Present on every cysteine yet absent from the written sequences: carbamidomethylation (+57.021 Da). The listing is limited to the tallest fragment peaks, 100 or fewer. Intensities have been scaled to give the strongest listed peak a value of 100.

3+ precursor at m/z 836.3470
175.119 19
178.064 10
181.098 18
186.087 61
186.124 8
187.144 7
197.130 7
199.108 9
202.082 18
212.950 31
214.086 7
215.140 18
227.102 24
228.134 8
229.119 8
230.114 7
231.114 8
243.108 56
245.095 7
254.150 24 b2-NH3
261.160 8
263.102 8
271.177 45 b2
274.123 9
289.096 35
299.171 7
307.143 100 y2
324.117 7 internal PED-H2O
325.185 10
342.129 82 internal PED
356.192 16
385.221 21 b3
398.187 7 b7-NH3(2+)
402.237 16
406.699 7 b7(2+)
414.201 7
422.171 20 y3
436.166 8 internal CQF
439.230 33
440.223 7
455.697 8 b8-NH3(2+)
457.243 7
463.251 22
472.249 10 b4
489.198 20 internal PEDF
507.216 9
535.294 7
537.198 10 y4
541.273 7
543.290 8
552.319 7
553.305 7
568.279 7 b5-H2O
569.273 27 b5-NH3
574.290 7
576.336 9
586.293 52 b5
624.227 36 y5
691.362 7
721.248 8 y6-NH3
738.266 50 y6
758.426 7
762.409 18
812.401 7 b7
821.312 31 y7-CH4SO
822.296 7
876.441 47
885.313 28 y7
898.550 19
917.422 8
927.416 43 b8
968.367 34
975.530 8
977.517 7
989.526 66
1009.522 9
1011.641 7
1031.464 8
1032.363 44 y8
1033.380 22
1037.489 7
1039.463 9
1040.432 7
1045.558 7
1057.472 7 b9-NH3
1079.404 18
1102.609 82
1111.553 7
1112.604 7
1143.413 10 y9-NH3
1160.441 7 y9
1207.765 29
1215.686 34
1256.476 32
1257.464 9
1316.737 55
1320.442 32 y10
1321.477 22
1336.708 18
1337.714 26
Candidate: VK(carb)NSNPEDFLCQFM(ox)NSDDCK
Certainty: low
Runners-up: (carb)-VKNSNPEDFLCQFM(ox)NSDDCK - very low
Positional isomers that this scan does not fully resolve.

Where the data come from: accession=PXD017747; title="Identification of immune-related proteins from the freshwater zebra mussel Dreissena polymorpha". The specimen is from Dreissena polymorpha. Proteins were cut into peptides with trypsin. The spectra were recorded on Q Exactive HF.